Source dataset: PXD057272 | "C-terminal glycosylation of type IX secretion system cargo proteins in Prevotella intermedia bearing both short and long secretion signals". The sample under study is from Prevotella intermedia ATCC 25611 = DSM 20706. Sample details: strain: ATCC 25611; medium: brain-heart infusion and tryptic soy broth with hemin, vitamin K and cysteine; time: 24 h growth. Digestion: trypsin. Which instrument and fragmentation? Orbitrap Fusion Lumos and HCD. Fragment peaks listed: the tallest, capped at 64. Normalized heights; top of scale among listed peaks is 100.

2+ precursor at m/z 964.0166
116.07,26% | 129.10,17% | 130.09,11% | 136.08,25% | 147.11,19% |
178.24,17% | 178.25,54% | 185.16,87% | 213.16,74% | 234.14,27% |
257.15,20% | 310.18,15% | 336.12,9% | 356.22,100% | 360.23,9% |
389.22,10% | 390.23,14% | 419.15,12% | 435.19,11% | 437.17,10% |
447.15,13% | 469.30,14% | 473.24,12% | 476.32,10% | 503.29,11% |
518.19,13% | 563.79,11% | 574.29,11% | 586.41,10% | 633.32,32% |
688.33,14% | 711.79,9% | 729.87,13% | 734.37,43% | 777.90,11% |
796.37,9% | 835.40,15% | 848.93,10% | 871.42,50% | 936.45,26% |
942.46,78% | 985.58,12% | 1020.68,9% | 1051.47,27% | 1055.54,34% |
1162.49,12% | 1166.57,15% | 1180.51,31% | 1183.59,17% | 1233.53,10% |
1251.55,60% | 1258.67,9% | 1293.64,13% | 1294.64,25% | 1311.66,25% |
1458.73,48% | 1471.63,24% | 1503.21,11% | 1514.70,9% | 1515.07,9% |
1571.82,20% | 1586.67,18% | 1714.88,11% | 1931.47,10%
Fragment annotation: y1 147.11; y2 234.14; y4 390.23; y7 633.32; y8 734.37; y9 871.42; y10 942.46; y11 1055.54; y12 1183.59; y13 1311.66; y14 1458.73; y14++ 729.87; y15 1571.82; y16 1714.88; b2 213.16; b3 356.22; b4 469.30; y1-H2O 129.10; y1-NH3 130.09; y12-NH3 1166.57; y13-H2O 1293.64; y13-NH3 1294.64; y15-NH3++ 777.90; y16-H2O++ 848.93; a2 185.16; internal-LE[Methyl] 257.15; internal-LFQ 389.22
Putative peptide: VLE[Methyl]LFQQIAHTGGEGVSK
P(correct): 90%
Alternatives: none
PTMs: methylation on E3 | Molecular formula: C86H139N23O27 | Calculated monoisotopic mass: 1926.0211 Da | Explained intensity: 58% | Bonds covered: 13 of 17 | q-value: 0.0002 | Measured neutral mass: 1926.019 Da